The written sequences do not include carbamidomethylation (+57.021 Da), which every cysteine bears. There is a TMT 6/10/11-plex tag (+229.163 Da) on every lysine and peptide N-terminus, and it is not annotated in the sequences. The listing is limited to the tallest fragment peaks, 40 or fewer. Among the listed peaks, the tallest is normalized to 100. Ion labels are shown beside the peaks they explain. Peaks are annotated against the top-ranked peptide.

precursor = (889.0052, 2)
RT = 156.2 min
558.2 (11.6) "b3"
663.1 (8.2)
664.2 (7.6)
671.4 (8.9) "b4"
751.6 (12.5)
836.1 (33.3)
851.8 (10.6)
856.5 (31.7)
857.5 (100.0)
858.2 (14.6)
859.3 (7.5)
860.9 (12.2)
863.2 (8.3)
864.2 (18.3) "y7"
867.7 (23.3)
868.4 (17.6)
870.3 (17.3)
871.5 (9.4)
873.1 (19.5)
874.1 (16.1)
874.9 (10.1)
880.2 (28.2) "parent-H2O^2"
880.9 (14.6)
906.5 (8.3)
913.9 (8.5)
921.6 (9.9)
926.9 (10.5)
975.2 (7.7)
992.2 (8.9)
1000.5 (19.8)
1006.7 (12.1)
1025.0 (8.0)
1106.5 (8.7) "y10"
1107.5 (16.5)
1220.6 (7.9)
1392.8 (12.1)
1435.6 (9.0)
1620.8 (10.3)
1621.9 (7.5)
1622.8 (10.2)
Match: NTLLNGAAIFFPNR, probability 90%
Formula: C79[13C]4H130N21[15N]O21; Calculated monoisotopic mass: 1775.9885 Da; Precursor error: +4.1 ppm; Cleavages seen: 3 of 13; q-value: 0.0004; From protein: Zinc finger ZZ-type and EF-hand domain-containing protein 1 (ZZEF1, O43149); Protein positions: 858-871; Observed mass: 1775.996 Da; Residues the ladder does not order: N1-L3, N5-A7, A8-R14

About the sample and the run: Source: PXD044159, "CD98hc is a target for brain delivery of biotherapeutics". The sample originates from Homo sapiens. Peptides were produced with trypsin as the protease. Spectra from Orbitrap Fusion, fragmentation method CID. Fragments were measured at unit resolution, so match them within 0.5 m/z.